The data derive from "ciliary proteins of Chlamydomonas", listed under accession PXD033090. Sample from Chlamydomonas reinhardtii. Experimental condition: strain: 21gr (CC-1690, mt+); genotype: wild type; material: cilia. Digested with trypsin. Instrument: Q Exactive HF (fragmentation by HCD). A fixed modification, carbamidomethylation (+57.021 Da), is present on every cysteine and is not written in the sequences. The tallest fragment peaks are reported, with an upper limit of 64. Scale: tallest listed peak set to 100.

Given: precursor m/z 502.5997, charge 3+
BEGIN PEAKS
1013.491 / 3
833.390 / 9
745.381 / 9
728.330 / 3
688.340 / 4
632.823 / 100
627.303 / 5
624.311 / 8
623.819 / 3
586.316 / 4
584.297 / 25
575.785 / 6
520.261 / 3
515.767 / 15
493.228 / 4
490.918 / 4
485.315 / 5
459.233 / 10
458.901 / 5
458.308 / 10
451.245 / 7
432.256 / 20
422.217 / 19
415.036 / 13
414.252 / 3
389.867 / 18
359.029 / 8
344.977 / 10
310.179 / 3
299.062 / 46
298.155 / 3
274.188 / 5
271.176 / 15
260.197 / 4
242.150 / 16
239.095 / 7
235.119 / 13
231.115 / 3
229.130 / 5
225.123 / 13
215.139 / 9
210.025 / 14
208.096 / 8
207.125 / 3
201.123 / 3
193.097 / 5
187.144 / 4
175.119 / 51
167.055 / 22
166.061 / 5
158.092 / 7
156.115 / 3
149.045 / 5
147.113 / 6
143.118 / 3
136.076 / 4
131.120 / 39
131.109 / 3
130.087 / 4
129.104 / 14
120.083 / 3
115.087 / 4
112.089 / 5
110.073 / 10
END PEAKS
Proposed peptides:
1) LQPHERPTDSVAR	almost certain
PTMs: none
Precursor mass error: +1.7 ppm
Matched intensity: 52%
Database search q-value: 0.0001
Residues the ladder does not order: L1-Q2, P7-D9, S10-A12
Fragment assignments: 175.12: y1; 432.26: y4; 745.38: y7; 451.25: y8^2; 515.77: y9^2; 584.30: y10^2; 389.87: y10^3; 632.82: y11^2; 422.22: y11^3; 242.15: b2; 158.09: y1-NH3; 229.13: y2-NH3; 575.79: y10-NH3^2; 623.82: y11-H2O^2; 624.31: y11-NH3^2; 688.34: y12-NH3^2; 225.12: b2-NH3; 459.23: b4-NH3; 207.13: internal-PH-CO; 235.12: internal-PH; 520.26: internal-PHER; 110.07: imm H